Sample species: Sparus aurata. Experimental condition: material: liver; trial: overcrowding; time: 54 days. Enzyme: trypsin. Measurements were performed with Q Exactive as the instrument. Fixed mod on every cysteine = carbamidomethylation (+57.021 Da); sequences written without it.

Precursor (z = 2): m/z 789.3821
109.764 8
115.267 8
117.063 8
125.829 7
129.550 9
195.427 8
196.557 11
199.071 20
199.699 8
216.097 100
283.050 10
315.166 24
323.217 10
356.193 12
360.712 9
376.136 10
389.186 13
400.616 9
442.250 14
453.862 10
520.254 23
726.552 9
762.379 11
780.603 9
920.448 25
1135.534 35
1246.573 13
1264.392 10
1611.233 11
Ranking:
1. SQVQSQSAEINQMK [90%]
PTMs: none
Formula: C63H108N20O25S
Theoretical neutral mass: 1576.7515 Da
Precursor mass error: -1.2 ppm
Share of listed intensity explained: 61%
Bond coverage: 6 of 13
Residues the ladder does not order: S1-Q2, S5-Q6, S7-A8, E9-I10, N11-K14
Peak identities: y4 = 520.25, y6 = 762.38, y8 = 920.45, y10 = 1135.53, b2 = 216.10, b3 = 315.17, y3-NH3 = 389.19, y11-NH3 = 1246.57, b2-NH3 = 199.07, internal QVQ = 356.19